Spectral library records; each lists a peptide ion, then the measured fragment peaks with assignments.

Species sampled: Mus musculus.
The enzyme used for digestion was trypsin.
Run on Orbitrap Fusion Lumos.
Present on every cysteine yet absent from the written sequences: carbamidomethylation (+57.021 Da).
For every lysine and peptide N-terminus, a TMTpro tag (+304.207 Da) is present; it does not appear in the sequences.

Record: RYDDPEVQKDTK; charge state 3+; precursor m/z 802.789
175.160 2
230.172 13
233.182 3
305.216 7 intact tag
370.209 3 b3^2
388.289 3
391.730 3
419.296 3
427.720 9 b4^2
451.325 4 y1
461.316 4 b1
552.368 9 y2
606.331 2
641.413 2
642.408 2
663.927 2 y6^2
667.411 6 y3
693.303 2
697.385 2
698.305 1
699.316 4
700.305 3
722.388 5 b3-NH3
728.390 2
739.408 27 b3
756.428 2
776.975 9 y8^2
777.123 2
782.456 9
812.423 2
836.422 3 b4-H2O
837.409 12 b4-NH3
853.435 5
854.437 100 b4
856.460 2
928.006 5 b10^2
1001.569 4 internal PEVQKD
1002.557 2
1052.542 2 a6
1055.622 2
1080.542 6 b6
1089.069 2
1117.117 3
1117.614 5
1123.120 4
1125.615 7
1126.121 14
1179.581 2 b7
1391.805 3
1396.805 5
1397.802 11
1448.758 3
1449.751 4
1450.802 2
1698.830 2
1700.898 3
2095.274 2
2096.158 3
2097.199 2
Assignment confidence: 0.99